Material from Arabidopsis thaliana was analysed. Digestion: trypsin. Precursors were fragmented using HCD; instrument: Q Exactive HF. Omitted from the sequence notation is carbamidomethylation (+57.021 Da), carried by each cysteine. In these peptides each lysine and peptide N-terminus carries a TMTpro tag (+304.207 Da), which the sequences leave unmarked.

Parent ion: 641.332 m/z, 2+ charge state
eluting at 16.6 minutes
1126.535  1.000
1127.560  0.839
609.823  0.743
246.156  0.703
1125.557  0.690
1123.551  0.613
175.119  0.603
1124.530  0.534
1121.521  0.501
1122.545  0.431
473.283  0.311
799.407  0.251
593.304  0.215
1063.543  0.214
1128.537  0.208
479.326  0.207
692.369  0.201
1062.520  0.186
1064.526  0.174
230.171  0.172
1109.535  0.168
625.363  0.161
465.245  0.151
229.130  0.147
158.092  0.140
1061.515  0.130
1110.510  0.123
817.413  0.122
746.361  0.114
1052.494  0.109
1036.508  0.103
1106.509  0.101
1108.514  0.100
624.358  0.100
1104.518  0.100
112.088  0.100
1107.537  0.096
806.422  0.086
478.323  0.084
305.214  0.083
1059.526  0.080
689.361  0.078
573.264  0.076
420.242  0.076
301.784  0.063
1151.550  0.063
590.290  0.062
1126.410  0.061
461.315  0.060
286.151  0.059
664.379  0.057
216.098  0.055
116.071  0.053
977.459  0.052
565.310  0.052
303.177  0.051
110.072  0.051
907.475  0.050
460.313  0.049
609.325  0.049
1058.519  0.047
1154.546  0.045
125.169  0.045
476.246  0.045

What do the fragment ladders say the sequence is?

The neutral mass of the precursor (m/z 641.332, 2+) is 1280.649 Da.

From the C-terminus, the y series, with water plus one proton (19.018) as its origin:
y1 175.119: +156.101 = R
y2 246.156: +71.037 = A
y4 476.246: +230.090 = perhaps E + T, or M + V (order unknown)
y5 590.290: +114.044 = N
y6 689.361: +99.071 = V
y7 817.413: +128.052 = Q
The last y ion falls 464.24 short of MH+, which corresponds to C(+57.02) with the terminal +304.21

Here is the b series, read from the N-terminus and starting from a proton (1.007):
b1 465.245: +464.238 = C(+57.02) with the terminal +304.21
b2 593.304: +128.059 = Q
b3 692.369: +99.065 = V
b4 806.422: +114.053 = N
b5 907.475: +101.053 = T
b6 1036.508: +129.033 = E
b7 1107.537: +71.029 = A
From the last b ion up to MH+ less water: 156.11 = R

The peptide comes out as CQVNTEAR, calculated mass 1280.647 Da.

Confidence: 99%
Labelled peaks: 112.088 Imm-R-NH3 | 158.092 y1-NH3 | 175.119 y1 | 229.130 y2-NH3 | 246.156 y2 | 305.214 whole tag | 465.245 b1 | 476.246 y4 | 565.310 a2 | 573.264 y5-NH3 | 590.290 y5 | 593.304 b2 | 664.379 a3 | 689.361 y6 | 692.369 b3 | 799.407 y7-H2O | 806.422 b4 | 817.413 y7 | 907.475 b5 | 1036.508 b6 | 1107.537 b7